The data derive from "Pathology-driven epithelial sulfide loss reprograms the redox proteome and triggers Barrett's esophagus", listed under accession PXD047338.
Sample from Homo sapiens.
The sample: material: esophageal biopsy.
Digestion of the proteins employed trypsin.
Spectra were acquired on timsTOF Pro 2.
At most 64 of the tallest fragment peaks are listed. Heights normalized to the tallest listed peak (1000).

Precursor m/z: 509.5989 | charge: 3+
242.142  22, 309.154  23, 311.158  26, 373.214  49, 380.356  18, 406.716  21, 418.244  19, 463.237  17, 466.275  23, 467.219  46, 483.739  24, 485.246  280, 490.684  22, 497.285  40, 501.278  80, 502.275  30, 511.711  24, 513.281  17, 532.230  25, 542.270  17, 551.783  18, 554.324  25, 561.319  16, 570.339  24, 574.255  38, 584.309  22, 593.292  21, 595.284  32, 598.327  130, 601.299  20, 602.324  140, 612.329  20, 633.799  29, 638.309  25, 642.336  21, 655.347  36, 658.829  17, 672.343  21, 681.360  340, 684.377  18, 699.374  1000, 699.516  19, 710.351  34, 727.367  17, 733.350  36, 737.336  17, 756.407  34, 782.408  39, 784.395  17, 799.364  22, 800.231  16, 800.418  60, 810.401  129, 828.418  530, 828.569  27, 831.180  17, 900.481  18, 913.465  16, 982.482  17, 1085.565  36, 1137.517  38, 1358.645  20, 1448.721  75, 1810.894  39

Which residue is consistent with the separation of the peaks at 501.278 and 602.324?
That is a gap of 101.046, so it matches threonine (T) (residue mass 101.048).

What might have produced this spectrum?
GRGVDLTEPTQPTR
Confidence: almost certain

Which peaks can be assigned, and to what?
* 373.214 = y3
* 463.237 = b9(2+)
* 485.246 = b5
* 501.278 = y4
* 584.309 = y5-18
* 598.327 = b6
* 602.324 = y5
* 681.360 = b7-18
* 699.374 = b7
* 800.418 = a8
* 810.401 = b8-18
* 828.418 = b8

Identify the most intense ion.
m/z 699.374 is identified as b7, representing the first 7 residues (GRGVDLT), charge 1+.

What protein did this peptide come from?
Ras-related protein Rab-5A (RAB5A, P20339), residues 196 to 209.

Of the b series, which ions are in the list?
b5, b6, b7, b8 and b9.

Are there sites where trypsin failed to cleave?
1, namely after R2.